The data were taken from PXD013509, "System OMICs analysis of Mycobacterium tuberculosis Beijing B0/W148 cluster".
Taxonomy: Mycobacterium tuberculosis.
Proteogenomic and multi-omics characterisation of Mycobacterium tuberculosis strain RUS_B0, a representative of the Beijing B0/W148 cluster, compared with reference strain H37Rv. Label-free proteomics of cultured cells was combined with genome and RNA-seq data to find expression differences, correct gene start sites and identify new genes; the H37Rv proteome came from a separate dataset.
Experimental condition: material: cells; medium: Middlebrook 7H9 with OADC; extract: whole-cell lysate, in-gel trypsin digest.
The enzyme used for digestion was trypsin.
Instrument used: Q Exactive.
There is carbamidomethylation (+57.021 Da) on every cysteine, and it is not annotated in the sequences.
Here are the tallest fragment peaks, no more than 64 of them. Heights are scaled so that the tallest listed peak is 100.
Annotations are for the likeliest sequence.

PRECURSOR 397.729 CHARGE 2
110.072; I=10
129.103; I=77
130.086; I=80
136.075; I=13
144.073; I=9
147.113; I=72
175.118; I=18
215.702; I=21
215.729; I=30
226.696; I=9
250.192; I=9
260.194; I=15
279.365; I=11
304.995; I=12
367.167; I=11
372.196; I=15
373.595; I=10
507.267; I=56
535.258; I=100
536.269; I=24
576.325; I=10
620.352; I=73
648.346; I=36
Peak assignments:
* 147.113 = y1
* 260.194 = y2
* 372.196 = b4
* 535.258 = b5
* 648.346 = b6
* 129.103 = y1-H2O
* 130.086 = y1-NH3
* 507.267 = a5
* 136.075 = imm(Y)
First choice: TRGGYLK (prob. 0.90)
Molecular formula: C35H59N11O10 | Share of listed intensity explained: 64% | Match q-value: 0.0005 | Protein: Polyketide synthase Pks13 (pks13, I6X8D2) | Position in protein: 175-181 | Organism: Mycobacterium tuberculosis